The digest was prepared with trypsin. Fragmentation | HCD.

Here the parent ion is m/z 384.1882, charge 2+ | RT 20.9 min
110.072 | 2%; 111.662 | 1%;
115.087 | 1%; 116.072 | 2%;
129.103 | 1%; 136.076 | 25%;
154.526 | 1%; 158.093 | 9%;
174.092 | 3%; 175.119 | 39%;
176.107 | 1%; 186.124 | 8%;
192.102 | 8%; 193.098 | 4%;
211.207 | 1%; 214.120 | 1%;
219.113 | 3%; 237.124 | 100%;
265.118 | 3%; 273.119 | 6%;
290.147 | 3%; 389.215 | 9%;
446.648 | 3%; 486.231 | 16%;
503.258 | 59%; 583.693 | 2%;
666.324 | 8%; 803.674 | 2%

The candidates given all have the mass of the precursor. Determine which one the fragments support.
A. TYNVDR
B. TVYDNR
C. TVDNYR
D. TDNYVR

Selected: A, TYNVDR. b and y ions matched to peaks: 6 for A, 2 for B, 2 for C and 2 for D.

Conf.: near certain
Matched peaks:
m/z 136.076: immonium Y
m/z 158.093: y1-NH3
m/z 175.119: y1
m/z 186.124: NV-CO internal
m/z 214.120: NV internal
m/z 237.124: a2
m/z 265.118: b2
m/z 273.119: y2-NH3
m/z 290.147: y2
m/z 389.215: y3
m/z 486.231: y4-NH3
m/z 503.258: y4
m/z 666.324: y5